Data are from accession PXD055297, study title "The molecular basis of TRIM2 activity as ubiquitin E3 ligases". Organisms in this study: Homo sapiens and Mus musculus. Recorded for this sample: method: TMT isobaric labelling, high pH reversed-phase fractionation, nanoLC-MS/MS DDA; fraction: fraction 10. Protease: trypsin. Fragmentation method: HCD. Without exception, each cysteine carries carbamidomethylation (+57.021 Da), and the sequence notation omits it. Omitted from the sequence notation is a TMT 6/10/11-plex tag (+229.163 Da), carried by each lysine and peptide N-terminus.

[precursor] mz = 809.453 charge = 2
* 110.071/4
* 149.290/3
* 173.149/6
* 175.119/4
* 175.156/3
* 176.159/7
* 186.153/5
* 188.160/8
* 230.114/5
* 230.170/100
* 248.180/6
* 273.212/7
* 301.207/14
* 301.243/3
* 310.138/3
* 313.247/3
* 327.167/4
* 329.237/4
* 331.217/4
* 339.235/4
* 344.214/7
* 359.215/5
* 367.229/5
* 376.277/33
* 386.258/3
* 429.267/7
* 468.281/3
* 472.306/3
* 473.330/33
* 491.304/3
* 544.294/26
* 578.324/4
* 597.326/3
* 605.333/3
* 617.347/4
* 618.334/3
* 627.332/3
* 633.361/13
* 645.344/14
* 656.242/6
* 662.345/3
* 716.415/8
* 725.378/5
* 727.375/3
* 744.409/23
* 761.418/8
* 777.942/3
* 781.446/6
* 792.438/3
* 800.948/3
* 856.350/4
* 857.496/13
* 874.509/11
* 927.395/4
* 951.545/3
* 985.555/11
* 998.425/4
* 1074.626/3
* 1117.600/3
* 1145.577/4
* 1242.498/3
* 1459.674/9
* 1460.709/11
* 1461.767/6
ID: AQDTVLQCPK
Confidence: near certain, 99%
Calculated monoisotopic mass: 1616.8962 Da | Share of listed intensity explained: 64% | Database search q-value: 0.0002 | Measured neutral mass: 1616.891 Da
Matched peaks: y1 +K 376.277 | y2 +P 473.330 | y3 +C 633.361 | y4 +Q 761.418 | y5 +L 874.509 | y7 +TV 1074.626 | b1 +A 301.207 | b2 +Q 429.267 | b3 +D 544.294 | b4 +T 645.344 | b5 +V 744.409 | b6 +L 857.496 | b7 +Q 985.555 | b8 +C 1145.577 | b4-18 627.332 | a1 273.212 | a4 617.347 | a5 716.415 | prec-17^2 800.948 | whole tag 230.170